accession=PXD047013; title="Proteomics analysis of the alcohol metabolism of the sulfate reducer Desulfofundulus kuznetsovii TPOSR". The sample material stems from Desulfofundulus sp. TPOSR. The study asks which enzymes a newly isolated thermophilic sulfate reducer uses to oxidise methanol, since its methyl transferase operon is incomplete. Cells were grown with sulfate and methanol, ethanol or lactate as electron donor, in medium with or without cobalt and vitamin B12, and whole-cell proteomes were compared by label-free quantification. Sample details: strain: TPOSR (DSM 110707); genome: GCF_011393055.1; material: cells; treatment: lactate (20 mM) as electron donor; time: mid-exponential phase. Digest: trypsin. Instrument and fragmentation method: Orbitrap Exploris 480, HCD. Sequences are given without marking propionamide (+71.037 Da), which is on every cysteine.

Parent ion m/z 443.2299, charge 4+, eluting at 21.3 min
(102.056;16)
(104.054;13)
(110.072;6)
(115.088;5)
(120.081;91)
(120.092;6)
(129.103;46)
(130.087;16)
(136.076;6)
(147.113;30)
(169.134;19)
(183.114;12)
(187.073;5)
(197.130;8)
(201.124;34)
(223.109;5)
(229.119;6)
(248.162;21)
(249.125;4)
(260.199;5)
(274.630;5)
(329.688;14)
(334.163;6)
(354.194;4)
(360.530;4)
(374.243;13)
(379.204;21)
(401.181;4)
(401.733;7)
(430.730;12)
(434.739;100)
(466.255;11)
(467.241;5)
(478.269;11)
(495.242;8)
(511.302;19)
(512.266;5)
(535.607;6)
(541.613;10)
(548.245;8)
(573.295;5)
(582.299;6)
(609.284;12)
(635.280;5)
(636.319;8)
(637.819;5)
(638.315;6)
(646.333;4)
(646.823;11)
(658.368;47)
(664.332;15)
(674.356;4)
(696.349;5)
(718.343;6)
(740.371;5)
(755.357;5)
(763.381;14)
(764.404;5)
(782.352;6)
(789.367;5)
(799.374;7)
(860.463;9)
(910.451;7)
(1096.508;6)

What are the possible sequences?
FERDFSKPVGEVMTK
Posterior probability: 0.99

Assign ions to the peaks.
y1 (147.113), y2 (248.162), y3 (379.204), y4 (478.269), y6 (664.332), y8 (860.463), y8^2 (430.730), y14^3 (541.613), b4 (548.245), b4^2 (274.630), b6 (782.352), b7 (910.451), b10^2 (582.299), b11^2 (646.823), b12^2 (696.349), y1-18 (129.103), y1-17 (130.087), y6-18 (646.333), b8-18^2 (495.242), b10-18^2 (573.295), b11-18^2 (637.819), b11-17^2 (638.315), a2 (249.125), internal ERD (401.181), Imm-E (102.056), Imm-M (104.054), Imm-F (120.081)

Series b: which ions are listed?
b4, b6, b7, b10, b11 and b12.